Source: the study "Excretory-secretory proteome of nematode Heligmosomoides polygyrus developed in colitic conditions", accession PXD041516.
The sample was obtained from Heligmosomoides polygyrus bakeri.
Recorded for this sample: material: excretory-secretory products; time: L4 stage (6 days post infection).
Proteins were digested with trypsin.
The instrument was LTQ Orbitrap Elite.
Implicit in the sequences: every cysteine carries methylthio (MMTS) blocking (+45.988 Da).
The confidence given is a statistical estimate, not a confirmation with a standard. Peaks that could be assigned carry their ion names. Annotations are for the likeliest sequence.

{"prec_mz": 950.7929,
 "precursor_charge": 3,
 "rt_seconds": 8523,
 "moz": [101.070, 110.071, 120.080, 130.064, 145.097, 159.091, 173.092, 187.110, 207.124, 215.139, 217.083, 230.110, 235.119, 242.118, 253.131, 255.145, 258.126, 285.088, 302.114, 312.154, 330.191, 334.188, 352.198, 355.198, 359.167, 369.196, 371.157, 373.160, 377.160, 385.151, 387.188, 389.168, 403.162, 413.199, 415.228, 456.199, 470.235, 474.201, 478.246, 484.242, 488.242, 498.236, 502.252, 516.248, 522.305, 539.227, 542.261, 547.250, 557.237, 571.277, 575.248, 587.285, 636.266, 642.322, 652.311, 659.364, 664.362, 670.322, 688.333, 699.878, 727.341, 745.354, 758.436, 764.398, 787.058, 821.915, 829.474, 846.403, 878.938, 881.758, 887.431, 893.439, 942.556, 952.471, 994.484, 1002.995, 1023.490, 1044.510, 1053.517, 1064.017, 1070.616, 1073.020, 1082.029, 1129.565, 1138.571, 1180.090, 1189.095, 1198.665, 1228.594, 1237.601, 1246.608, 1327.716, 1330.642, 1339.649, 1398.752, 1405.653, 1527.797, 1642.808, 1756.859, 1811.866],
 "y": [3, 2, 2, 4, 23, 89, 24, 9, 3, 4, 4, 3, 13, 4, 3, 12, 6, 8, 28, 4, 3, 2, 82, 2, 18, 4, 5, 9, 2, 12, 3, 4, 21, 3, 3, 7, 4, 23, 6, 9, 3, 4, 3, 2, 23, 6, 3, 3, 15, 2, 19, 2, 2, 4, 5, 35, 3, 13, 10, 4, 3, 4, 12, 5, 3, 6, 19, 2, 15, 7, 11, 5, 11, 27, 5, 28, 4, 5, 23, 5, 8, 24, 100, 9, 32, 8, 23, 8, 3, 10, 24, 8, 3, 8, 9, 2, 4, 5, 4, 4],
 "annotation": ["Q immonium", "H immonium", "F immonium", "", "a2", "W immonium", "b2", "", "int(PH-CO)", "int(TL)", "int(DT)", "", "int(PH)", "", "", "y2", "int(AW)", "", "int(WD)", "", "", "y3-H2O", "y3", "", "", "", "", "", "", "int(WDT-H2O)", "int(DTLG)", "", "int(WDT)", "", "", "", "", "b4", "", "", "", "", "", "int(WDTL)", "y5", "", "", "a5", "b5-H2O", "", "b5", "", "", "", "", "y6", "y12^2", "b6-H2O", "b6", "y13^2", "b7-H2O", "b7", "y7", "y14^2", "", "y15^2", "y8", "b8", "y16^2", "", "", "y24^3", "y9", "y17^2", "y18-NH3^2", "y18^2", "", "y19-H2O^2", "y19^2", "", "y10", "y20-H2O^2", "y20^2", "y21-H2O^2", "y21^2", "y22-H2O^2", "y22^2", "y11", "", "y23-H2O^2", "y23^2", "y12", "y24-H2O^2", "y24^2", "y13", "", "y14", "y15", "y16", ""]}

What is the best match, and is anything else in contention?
{"TAWDTLGTTFNDEAQ[Deamidated]QQLAVHGLPHV": 0.95, "TAWDTLGTTFNDEAQQ[Deamidated]QLAVHGLPHV": 0.05}
Too few site-determining ions to place the modification firmly.